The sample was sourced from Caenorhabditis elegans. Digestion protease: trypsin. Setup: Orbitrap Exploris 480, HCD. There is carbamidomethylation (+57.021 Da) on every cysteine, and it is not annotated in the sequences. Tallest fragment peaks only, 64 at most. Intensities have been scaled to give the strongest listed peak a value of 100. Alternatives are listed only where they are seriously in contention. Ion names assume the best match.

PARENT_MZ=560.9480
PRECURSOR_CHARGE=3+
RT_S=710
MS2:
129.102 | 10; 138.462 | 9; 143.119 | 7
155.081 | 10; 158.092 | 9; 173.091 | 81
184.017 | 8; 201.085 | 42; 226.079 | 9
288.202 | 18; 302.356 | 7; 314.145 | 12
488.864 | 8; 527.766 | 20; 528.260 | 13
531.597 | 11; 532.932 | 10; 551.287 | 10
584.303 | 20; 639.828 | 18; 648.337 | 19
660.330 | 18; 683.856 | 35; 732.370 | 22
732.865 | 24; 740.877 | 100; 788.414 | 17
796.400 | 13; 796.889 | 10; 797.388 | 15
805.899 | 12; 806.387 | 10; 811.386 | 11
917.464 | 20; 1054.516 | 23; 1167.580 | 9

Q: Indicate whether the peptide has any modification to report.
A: Negative.

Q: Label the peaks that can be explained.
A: 740.88 y12^2, 173.09 a2, 201.09 b2, 683.86 y11^2, 732.87 y12-NH3^2 iso1, 1054.52 y8, 732.37 y12-NH3^2, 527.77 y8^2, 584.30 y9^2, 917.46 y7, 648.34 y10^2, 639.83 y10-NH3^2, 660.33 y5, 288.20 y2, 797.39 y13-NH3^2 iso1, 314.15 NAQ internal, 796.89 y13-NH3^2, 158.09 y1-NH3

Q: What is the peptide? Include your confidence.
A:
1. AENAQLHEKNEELR (prob. 99%)

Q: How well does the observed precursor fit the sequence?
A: The theoretical m/z is 560.9482, which gives an error of -0.3 ppm.